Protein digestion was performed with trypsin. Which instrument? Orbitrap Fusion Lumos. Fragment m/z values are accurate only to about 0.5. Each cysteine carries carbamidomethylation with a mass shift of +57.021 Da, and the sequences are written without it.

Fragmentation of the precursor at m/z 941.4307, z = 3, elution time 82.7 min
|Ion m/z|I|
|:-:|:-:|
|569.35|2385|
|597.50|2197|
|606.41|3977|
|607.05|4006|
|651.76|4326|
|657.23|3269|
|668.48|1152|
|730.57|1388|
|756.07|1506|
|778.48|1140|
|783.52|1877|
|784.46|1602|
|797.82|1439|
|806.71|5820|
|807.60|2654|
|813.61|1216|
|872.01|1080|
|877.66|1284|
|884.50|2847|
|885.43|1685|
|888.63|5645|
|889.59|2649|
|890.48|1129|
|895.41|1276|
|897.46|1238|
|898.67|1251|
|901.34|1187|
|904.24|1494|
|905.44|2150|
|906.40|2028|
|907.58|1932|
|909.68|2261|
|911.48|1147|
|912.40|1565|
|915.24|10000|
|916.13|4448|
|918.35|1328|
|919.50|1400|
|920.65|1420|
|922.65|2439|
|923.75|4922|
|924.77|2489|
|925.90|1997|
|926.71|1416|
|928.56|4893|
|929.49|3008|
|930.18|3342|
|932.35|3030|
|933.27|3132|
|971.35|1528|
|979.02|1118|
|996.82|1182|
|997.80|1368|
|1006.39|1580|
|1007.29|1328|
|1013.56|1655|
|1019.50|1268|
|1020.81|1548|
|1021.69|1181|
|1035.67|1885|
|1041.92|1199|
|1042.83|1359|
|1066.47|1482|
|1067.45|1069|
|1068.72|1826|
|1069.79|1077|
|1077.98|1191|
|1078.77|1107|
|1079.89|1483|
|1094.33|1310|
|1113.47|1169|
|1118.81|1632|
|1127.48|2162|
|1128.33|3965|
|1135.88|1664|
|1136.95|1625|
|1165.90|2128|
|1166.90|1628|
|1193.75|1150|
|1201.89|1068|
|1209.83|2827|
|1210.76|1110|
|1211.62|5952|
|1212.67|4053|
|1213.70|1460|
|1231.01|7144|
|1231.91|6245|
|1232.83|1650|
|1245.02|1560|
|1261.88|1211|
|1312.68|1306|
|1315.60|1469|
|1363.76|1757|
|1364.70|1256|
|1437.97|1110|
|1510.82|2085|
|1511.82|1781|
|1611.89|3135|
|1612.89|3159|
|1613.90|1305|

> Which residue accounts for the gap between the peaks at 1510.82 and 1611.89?
The two peaks differ by 101.07; this matches threonine (T), residue mass 101.05.

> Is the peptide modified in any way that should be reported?
Modifications to report: none.

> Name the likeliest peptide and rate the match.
{"DWSFYILAHTEFTPTETDVYACR": "high"}

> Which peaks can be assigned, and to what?
569.35,y4
606.41,y10²⁺
657.23,y11²⁺
668.48,y5
730.57,y12²⁺
756.07,b12²⁺
783.52,y6
806.71,b13²⁺
884.50,y7
885.43,y7+i
1006.39,y17²⁺
1013.56,y8
1020.81,b17²⁺
1077.98,b18²⁺
1211.62,y10
1212.67,y10+i
1312.68,y11
1363.76,b11
1364.70,b11+i
1510.82,b12
1511.82,b12+i
1611.89,b13
1612.89,b13+i

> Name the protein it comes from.
Beta-2-microglobulin (B2m, P07151), residues 79 to 101.

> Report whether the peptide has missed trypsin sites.
No site was missed.

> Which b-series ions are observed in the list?
b11, b12, b13, b17 and b18.